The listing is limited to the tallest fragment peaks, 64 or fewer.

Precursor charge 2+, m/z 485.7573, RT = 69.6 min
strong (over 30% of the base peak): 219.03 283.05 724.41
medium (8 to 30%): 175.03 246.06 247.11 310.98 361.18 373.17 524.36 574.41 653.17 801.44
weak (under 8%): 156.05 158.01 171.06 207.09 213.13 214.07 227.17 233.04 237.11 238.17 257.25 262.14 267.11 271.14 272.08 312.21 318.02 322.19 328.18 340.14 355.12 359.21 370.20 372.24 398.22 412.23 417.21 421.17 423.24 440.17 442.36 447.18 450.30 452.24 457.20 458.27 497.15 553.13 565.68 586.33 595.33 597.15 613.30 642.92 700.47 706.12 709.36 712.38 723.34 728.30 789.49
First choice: FVAEYVSR (prob. 99%)
Mods: none
Molecular formula: C45H67N11O13
Calculated monoisotopic mass: 969.4920 Da
Explained intensity: 42%
Bond coverage: 6 of 7
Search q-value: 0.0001
Labelled peaks: 175.03 [y(1)], 219.03 [a(2)], 247.11 [b(2)], 262.14 [y(2)], 361.18 [y(3)], 447.18 [b(4)], 524.36 [y(4)], 653.17 [y(5)], 709.36 [b(6)], 724.41 [y(6)]

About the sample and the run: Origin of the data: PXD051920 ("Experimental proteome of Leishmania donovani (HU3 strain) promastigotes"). The sample under study is from Leishmania donovani. Experimental condition: strain: HU3; material: promastigote cells; time: mid-logarithmic growth phase; medium: RPMI with 10% fetal bovine serum and hemin. The digesting enzyme was trypsin. Instrument for these spectra: LTQ Orbitrap Velos. Fragment m/z values are accurate only to about 0.5.